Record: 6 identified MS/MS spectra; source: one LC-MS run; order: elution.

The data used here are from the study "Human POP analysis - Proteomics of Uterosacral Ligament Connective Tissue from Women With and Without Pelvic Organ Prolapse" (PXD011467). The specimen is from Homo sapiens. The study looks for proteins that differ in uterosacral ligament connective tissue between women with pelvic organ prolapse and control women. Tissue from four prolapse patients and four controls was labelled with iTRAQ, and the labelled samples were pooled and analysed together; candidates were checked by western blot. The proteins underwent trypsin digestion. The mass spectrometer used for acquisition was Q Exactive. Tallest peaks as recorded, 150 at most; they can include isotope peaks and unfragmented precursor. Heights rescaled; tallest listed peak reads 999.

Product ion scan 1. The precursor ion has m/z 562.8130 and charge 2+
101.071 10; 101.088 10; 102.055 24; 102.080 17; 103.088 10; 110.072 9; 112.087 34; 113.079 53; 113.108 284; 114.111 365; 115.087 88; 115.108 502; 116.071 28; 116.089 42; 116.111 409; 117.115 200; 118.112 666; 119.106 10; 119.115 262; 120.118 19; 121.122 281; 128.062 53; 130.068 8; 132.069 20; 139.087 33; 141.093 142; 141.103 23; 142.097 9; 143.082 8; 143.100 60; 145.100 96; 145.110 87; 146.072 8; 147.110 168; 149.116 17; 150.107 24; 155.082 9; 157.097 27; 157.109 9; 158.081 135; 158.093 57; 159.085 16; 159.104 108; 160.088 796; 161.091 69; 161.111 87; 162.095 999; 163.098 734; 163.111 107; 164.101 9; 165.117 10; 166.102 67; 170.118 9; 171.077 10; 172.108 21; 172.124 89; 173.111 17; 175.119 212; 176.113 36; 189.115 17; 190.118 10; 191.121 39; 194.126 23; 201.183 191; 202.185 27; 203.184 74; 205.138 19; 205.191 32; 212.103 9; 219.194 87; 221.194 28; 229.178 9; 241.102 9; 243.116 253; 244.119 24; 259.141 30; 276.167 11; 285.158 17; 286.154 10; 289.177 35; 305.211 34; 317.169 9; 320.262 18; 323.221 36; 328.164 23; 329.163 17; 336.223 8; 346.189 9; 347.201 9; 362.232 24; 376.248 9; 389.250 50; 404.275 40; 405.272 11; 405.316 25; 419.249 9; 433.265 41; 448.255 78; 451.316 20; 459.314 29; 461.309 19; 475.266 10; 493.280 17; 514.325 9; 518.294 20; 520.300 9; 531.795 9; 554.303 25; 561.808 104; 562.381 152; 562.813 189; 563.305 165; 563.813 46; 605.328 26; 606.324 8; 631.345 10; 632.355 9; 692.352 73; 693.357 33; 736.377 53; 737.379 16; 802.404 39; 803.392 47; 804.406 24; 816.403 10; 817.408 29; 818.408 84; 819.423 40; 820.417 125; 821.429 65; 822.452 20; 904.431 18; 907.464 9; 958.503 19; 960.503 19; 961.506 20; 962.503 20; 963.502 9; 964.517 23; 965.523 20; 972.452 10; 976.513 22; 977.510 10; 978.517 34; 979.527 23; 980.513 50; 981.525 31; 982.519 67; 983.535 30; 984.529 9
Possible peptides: {"[+304.2054]-QSSEITR": 0.90}
Precursor mass error: -2.3 ppm; Explained intensity: 35%
What each peak is:
118.112  tag reporter
115.108  tag reporter
116.111  tag reporter
114.111  tag reporter
113.108  tag reporter
121.122  tag reporter
119.115  tag reporter
175.119  y1+
117.115  tag reporter
562.813  prec++
692.352  y6+
158.093  y1-NH3+
736.377  b4+
389.250  y3+
112.087  imm(R-NH3)
305.211  intact tag
693.357  y6+ isotope
259.141  y2-NH3+
605.328  y5+
554.303  prec-NH3++
102.055  imm(E)
518.294  y4+
120.118  tag reporter
737.379  b4+ isotope
405.272  a1+
276.167  y2+
101.071  imm(Q)
119.106  tag reporter
157.109  y1-H2O+
520.300  b2+

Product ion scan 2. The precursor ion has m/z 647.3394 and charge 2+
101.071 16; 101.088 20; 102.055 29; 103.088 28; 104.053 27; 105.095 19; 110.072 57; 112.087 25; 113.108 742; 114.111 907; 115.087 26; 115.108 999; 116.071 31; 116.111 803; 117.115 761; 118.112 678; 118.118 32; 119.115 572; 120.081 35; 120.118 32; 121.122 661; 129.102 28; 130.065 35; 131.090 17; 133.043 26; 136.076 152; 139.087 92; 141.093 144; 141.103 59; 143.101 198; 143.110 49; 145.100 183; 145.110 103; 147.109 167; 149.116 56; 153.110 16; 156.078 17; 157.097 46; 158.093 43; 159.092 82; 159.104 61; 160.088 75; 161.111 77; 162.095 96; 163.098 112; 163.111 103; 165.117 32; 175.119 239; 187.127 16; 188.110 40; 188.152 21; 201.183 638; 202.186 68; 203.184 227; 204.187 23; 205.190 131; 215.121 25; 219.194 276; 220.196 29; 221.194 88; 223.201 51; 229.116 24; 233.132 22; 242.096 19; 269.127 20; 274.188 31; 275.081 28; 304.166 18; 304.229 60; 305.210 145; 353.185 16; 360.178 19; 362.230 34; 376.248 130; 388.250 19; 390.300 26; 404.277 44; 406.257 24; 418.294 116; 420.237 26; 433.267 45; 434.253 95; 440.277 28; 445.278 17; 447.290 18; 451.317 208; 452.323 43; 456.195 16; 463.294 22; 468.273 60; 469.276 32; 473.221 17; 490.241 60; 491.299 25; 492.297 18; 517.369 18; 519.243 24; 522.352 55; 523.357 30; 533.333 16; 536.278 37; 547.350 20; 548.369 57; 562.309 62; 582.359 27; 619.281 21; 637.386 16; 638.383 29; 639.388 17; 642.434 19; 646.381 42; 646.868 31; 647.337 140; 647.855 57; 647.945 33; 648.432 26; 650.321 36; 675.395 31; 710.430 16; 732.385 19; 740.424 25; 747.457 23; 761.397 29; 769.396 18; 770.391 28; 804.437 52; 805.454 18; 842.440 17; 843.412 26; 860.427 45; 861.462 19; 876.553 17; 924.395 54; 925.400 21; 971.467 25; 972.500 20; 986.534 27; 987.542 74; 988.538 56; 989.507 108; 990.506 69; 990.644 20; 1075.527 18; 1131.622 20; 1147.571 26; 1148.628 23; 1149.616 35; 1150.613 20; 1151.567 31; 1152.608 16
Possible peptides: {"[+304.2054]-EQLEWER": 0.85}
Precursor mass error: -1.9 ppm; Explained intensity: 53%
What each peak is:
115.108  tag reporter
114.111  tag reporter
116.111  tag reporter
117.115  tag reporter
113.108  tag reporter
118.112  tag reporter
121.122  tag reporter
119.115  tag reporter
175.119  y1+
305.210  intact tag
647.337  prec++
434.253  b1+
159.092  imm(W)
562.309  b2+
490.241  y3+
804.437  b4+
860.427  y6+
158.093  y1-NH3+
120.118  tag reporter
118.118  tag reporter
675.395  b3+
102.055  imm(E)
112.087  imm(R-NH3)
406.257  a1+
619.281  y4+
972.500  b5-H2O+
304.166  y2+
473.221  y3-NH3+
101.071  imm(Q)

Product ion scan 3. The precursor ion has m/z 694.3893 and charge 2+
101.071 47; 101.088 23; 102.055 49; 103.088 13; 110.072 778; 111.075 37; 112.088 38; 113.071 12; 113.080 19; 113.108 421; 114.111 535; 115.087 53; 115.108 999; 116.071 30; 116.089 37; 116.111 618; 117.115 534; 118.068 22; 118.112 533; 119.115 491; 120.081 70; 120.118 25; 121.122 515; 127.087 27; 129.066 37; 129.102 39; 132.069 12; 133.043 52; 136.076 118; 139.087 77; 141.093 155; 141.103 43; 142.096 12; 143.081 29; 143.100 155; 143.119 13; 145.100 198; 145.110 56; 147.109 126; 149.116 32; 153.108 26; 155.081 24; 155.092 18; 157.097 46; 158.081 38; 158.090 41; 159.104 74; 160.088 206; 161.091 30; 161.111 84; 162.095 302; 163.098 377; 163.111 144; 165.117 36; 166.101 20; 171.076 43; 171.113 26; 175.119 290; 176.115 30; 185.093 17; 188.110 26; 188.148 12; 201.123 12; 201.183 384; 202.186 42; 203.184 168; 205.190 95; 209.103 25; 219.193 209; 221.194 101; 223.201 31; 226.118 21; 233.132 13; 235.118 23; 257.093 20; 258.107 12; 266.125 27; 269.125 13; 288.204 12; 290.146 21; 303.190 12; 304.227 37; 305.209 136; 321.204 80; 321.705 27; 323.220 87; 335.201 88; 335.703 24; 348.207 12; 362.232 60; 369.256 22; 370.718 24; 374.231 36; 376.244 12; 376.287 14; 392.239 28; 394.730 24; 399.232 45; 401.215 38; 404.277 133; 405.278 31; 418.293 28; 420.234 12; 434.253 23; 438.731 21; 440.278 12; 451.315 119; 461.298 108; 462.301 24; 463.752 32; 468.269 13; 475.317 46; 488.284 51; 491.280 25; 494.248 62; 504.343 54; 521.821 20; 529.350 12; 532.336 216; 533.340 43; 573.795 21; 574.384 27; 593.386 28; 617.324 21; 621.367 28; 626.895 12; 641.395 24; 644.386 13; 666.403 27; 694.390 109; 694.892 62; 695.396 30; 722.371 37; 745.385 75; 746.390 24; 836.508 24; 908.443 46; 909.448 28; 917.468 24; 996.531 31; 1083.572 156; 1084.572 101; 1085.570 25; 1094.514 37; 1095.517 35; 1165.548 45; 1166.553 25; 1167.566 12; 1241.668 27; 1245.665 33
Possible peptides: {"[+304.2054]-SC[+57.0215]GLHQLLR": 0.95}
Precursor mass error: -4.9 ppm; Explained intensity: 51%
What each peak is:
115.108  tag reporter
110.072  imm(H)
116.111  tag reporter
114.111  tag reporter
117.115  tag reporter
118.112  tag reporter
121.122  tag reporter
119.115  tag reporter
113.108  tag reporter
175.119  y1+
1083.572  b7-NH3+
305.209  intact tag
694.390  prec++
1084.572  b7-NH3+ isotope
694.892  prec++ isotope
494.248  b6++
133.043  imm(C(cam))
101.071  imm(Q)
158.090  y1-NH3+
111.075  imm(H) isotope
722.371  b4+
996.531  y8+
695.396  prec++ 2nd isotope
392.239  b1+
666.403  y5+
1085.570  b7-NH3+ 2nd isotope
120.118  tag reporter
836.508  y7+
288.204  y2+
529.350  y4+

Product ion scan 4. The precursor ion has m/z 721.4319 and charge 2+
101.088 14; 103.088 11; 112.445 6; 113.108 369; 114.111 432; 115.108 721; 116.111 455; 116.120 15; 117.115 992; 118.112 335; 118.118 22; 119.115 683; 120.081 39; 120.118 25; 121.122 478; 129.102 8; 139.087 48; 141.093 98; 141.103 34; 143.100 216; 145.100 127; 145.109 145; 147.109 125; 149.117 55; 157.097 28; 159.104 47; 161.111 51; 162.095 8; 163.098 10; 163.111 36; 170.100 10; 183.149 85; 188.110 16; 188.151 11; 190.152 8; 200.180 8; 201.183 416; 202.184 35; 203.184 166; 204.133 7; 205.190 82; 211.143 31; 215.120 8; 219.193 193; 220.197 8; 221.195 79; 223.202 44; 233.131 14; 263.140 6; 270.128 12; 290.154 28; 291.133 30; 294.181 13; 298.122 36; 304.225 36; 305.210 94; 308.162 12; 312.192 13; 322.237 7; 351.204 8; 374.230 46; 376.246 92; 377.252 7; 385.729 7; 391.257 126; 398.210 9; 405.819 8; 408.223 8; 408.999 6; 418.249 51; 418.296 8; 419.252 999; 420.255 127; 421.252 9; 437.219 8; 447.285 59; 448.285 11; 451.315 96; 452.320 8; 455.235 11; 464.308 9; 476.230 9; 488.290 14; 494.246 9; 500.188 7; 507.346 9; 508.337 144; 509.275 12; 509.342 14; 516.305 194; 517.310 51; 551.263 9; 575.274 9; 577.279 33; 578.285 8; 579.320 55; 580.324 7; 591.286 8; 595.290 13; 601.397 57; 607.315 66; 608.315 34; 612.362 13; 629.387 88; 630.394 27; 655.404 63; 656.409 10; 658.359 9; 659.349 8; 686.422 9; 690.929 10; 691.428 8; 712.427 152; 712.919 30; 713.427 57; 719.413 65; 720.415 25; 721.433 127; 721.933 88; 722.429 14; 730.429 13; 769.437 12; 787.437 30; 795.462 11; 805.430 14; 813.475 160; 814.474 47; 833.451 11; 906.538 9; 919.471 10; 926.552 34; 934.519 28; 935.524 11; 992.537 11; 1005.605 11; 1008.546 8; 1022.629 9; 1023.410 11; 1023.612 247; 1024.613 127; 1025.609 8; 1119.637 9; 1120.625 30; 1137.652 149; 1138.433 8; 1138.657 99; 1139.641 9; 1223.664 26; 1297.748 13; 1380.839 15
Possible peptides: {"[+304.2054]-NPITGFGK[+304.2054]": 0.99}
Precursor mass error: -4.0 ppm; Explained intensity: 69%
What each peak is:
419.252  b1+
117.115  tag reporter
115.108  tag reporter
119.115  tag reporter
121.122  tag reporter
116.111  tag reporter
114.111  tag reporter
113.108  tag reporter
118.112  tag reporter
1023.612  y7+
516.305  b2+
813.475  y5+
712.427  y4+
508.337  y2+
721.433  prec++
420.255  b1+ isotope
1024.613  y7+ isotope
391.257  a1+
451.315  y1+
305.210  intact tag
629.387  b3+
721.933  prec++ isotope
183.149  int PI-CO
655.404  y3+
601.397  a3+
713.427  y4+ isotope
517.310  b2+ isotope
814.474  y5+ isotope
926.552  y6+
211.143  int PI
712.919  prec-NH3++
934.519  b6+
630.394  b3+ isotope
120.118  tag reporter
118.118  tag reporter
116.120  tag reporter
722.429  prec++ 2nd isotope
509.342  y2+ isotope
730.429  b4+
294.181  int PIT-H2O
612.362  b3-NH3+
312.192  int PIT
769.437  b5-H2O+
1005.605  y7-H2O+
795.462  y5-H2O+
935.524  b6+ isotope
656.409  y3+ isotope
1025.609  y7+ 2nd isotope
452.320  y1+ isotope

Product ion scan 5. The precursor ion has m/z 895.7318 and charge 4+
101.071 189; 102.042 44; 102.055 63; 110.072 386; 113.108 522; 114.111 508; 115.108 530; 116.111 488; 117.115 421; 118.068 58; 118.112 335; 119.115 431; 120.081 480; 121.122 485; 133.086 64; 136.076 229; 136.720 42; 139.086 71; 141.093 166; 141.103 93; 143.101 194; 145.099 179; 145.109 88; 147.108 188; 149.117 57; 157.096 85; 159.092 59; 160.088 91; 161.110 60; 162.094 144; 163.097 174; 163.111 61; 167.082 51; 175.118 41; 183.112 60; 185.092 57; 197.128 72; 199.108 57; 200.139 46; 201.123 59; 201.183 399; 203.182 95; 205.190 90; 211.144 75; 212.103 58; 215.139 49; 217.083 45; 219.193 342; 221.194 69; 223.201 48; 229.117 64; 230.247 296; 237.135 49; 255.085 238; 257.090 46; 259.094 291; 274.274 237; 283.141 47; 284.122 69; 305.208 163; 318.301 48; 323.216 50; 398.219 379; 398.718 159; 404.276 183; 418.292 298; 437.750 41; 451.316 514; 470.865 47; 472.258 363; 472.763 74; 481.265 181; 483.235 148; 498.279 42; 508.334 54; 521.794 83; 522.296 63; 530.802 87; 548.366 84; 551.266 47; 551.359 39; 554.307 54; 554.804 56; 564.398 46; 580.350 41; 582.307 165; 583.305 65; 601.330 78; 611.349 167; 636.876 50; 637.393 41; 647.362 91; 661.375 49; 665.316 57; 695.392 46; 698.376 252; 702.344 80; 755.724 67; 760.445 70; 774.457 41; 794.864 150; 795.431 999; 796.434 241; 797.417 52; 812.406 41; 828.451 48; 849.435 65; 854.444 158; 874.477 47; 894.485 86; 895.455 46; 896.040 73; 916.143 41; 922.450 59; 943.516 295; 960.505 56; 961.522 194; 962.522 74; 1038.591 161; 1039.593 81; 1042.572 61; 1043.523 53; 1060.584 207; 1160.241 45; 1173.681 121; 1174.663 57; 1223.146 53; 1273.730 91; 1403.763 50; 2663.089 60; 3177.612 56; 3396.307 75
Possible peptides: {"[+304.2054]-LNDLNSVLVMPTFHVPFTDLQVPSC[+57.0215]K[+304.2054]": 0.99}
Precursor mass error: -3.1 ppm; Explained intensity: 47%
What each peak is:
795.431  y4+
115.108  tag reporter
113.108  tag reporter
451.316  y1+
114.111  tag reporter
116.111  tag reporter
121.122  tag reporter
119.115  tag reporter
117.115  tag reporter
110.072  imm(H)
398.219  y4++
118.112  tag reporter
418.292  b1+
943.516  b14++
698.376  y3+
796.434  y4+ isotope
1060.584  b7+
961.522  b6+
101.071  imm(Q)
611.349  y2+
398.718  y4++ isotope
483.235  int PTFH
1173.681  b8+
647.362  b3+
702.344  int PFTDLQ
962.522  b6+ isotope
760.445  b4+
1042.572  b7-H2O+
1223.146  b19++
1403.763  b10+
874.477  b5+

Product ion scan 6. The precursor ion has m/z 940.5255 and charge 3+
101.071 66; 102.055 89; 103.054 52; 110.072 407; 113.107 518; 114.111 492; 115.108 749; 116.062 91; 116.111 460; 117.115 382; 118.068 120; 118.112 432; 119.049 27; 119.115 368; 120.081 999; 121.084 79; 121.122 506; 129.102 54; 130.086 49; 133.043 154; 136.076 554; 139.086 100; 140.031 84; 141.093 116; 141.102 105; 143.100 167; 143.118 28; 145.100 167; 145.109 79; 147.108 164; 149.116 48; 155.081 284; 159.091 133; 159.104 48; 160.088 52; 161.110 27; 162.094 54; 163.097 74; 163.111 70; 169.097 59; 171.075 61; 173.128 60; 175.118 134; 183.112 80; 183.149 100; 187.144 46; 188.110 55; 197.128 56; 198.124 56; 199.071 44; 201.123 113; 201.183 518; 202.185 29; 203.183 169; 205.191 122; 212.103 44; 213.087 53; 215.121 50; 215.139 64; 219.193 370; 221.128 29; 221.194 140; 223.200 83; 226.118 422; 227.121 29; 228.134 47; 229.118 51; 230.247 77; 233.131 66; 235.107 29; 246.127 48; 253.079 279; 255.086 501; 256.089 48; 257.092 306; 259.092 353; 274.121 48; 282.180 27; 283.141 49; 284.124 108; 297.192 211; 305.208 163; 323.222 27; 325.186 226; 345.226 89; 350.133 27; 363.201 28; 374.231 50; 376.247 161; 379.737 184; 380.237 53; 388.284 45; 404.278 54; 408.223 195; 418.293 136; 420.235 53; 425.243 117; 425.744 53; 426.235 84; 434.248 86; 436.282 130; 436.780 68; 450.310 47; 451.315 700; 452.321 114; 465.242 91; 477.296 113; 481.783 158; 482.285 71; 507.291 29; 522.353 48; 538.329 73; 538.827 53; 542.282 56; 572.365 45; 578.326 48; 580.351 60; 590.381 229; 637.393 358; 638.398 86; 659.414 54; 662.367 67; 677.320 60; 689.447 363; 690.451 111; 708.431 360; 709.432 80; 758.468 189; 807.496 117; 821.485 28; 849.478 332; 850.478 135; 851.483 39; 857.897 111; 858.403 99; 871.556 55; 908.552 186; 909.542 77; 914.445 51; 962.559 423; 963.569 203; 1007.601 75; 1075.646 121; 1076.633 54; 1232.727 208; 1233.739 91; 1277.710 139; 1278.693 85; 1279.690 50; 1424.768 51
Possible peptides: {"[+304.2054]-ATLVC[+57.0215]LISDFYPGAVTVAWK[+304.2054]": 0.99}
Precursor mass error: -0.2 ppm; Explained intensity: 47%
What each peak is:
115.108  tag reporter
451.315  y1+
136.076  imm(Y)
113.107  tag reporter
121.122  tag reporter
114.111  tag reporter
116.111  tag reporter
118.112  tag reporter
962.559  b6+
226.118  int PGA
117.115  tag reporter
119.115  tag reporter
689.447  b4+
708.431  y3+
637.393  y2+
849.478  b5+
590.381  b3+
325.186  int PGAV
1232.727  y9+
963.569  b6+ isotope
908.552  y5+
376.247  b1+
133.043  imm(C(cam))
1277.710  b9+
850.478  b5+ isotope
159.091  imm(W)
1075.646  b7+
807.496  y4+
452.321  y1+ isotope
477.296  b2+
690.451  b4+ isotope
1233.739  y9+ isotope
638.398  y2+ isotope
426.235  int PGAVT
709.432  y3+ isotope
1007.601  y6+
1424.768  b10+
228.134  int GAV
572.365  b3-H2O+
851.483  b5+ 2nd isotope
227.121  int PGA isotope
821.485  a5+
350.133  int SDF